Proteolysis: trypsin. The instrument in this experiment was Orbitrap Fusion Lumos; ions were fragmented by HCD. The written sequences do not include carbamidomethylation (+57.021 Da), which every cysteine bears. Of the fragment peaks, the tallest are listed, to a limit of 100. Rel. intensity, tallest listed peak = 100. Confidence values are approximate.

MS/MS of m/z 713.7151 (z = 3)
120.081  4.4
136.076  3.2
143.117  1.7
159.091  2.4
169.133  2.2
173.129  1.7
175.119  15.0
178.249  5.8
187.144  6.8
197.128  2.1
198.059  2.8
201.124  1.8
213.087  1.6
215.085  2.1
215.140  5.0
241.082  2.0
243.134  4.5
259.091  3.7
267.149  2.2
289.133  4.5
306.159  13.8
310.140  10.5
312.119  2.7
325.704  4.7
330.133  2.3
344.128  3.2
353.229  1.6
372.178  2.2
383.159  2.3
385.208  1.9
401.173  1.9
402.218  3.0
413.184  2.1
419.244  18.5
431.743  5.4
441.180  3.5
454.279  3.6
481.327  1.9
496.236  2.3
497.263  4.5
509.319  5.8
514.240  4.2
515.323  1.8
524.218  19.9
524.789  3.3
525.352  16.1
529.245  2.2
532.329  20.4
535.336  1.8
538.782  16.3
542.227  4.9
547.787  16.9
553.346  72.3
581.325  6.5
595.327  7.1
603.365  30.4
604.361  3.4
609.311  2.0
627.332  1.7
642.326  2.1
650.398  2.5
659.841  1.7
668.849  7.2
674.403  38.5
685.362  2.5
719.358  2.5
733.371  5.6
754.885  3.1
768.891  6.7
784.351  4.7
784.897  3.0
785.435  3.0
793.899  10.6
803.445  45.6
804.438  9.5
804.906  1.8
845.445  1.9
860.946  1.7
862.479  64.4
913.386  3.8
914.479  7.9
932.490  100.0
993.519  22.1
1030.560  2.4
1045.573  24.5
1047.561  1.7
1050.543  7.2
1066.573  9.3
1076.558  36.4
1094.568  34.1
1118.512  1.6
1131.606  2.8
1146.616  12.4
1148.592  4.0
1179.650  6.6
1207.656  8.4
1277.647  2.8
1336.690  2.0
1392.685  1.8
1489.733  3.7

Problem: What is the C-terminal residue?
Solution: R = arginine.

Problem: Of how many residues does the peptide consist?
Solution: The peptide is 19 residues long.

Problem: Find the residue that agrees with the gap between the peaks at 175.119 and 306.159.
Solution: For a gap of 131.040, the match is methionine (M), with residue mass 131.040.

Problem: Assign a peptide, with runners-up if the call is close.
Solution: {"RPVTVPPDMTIEEAALLMR": "confident"}

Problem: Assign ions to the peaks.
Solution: int(PV-CO) at 169.133; int(VT-CO) at 173.129; y1 at 175.119; int(TI-CO) at 187.144; int(PV) at 197.128; int(VT) at 201.124; int(PD) at 213.087; int(TI) at 215.140; int(EE-H2O) at 241.082; int(IE) at 243.134; int(EE) at 259.091; y2-NH3 at 289.133; y2 at 306.159; int(PPD) at 310.140; b6++ at 325.704; int(PDM) at 344.128; b3 at 353.229; int(IEE) at 372.178; int(EAAL) at 385.208; y3-NH3 at 402.218; y3 at 419.244; b8++ at 431.743; int(PPDM) at 441.180; b4 at 454.279; b9++ at 497.263; a5 at 525.352; y4 at 532.329; b5-H2O at 535.336; b10-H2O++ at 538.782; int(PPDMT) at 542.227; b10++ at 547.787; b5 at 553.346; b11-H2O++ at 595.327; y5 at 603.365; b6 at 650.398; b12-H2O++ at 659.841; b12++ at 668.849; y6 at 674.403; b13++ at 733.371; b14++ at 768.891; y14-H2O++ at 784.897; y7-H2O at 785.435; y14++ at 793.899; y7 at 803.445; b8-NH3 at 845.445; b16++ at 860.946; b8 at 862.479; y8-H2O at 914.479; y8 at 932.490; b9 at 993.519; y9 at 1045.573; a10 at 1066.573; b10-H2O at 1076.558; b10 at 1094.568; y10 at 1146.616; a11 at 1179.650; b11 at 1207.656; b12 at 1336.690; y12 at 1392.685; y13 at 1489.733

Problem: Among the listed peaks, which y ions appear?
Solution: y1, y2, y3, y4, y5, y6, y7, y8, y9, y10, y12, y13 and y14.

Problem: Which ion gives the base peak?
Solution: The peak at m/z 932.490 belongs to y8, i.e. the last 8 residues (EEAALLMR), charge 1+.

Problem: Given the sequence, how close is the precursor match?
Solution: The error is +0.3 ppm, given a calculated m/z of 713.7149.

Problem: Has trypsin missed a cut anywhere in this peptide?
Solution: None.